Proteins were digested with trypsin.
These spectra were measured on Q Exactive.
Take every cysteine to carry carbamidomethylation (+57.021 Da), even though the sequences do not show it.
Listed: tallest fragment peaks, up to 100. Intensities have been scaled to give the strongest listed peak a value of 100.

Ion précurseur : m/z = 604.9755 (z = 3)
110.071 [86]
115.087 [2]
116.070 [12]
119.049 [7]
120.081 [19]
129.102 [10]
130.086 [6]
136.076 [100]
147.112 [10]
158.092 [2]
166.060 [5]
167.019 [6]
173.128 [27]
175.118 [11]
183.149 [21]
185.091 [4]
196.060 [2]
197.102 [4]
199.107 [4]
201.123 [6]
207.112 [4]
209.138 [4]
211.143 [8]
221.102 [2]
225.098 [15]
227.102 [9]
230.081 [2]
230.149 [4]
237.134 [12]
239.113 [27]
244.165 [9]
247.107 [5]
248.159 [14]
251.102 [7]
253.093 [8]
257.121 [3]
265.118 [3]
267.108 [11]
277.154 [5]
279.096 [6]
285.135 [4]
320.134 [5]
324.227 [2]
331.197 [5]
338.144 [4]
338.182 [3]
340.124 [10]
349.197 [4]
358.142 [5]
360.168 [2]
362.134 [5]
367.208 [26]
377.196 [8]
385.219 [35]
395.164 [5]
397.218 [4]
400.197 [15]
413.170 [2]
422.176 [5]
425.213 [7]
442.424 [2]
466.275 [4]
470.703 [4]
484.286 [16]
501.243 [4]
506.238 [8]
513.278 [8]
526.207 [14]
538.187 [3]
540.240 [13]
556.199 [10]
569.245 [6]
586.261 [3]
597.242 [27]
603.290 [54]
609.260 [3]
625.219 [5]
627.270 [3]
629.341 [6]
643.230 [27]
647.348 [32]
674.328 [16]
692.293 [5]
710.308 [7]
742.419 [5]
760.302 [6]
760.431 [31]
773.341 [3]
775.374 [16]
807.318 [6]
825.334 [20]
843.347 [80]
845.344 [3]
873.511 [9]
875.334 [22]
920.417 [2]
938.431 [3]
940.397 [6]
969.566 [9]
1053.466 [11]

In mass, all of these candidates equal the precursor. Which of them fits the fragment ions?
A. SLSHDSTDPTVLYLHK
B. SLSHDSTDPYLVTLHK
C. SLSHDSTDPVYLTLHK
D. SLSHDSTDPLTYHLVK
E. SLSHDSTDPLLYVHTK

Chosen: E (SLSHDSTDPLLYVHTK).

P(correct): 99%
Peak assignments:
* 147.112 = y1
* 248.159 = y2
* 385.219 = y3
* 484.286 = y4
* 647.348 = y5
* 760.431 = y6
* 873.511 = y7
* 201.123 = b2
* 425.213 = b4
* 540.240 = b5
* 627.270 = b6
* 843.347 = b8
* 422.176 = b8^2+
* 940.397 = b9
* 470.703 = b9^2+
* 129.102 = y1-18
* 130.086 = y1-17
* 230.149 = y2-18
* 116.070 = y2-17^2+
* 367.208 = y3-18
* 466.275 = y4-18
* 629.341 = y5-18
* 742.419 = y6-18
* 609.260 = b6-18
* 710.308 = b7-18
* 825.334 = b8-18
* 413.170 = b8-18^2+
* 173.128 = a2
* 397.218 = a4
* 183.149 = internal PL-28
* 197.102 = internal SH-28
* 209.138 = internal VH-28
* 211.143 = internal PL
* 221.102 = internal HT-18
* 225.098 = internal SH
* 237.134 = internal VH
* 239.113 = internal HT
* 253.093 = internal HD
* 277.154 = internal LY
* 324.227 = internal PLL
* 338.182 = internal LSH
* 340.124 = internal SHD
* 400.197 = internal YVH
* 501.243 = internal YVHT
* 513.278 = internal LYVH
* 110.071 = imm. H
* 136.076 = imm. Y
Probable co-eluting peptide: HEAGMAYDYTAPEMAR, charge 3, m/z 604.93; its peaks: y1 175.118, b2 267.108, b3 338.144, y3 377.196, b4 395.164, y4 506.238, b5 526.207, b6 597.242, y5 603.290, y6 674.328, b7 760.302, y7 775.374, b8 875.334, y8 938.431, y9 1053.466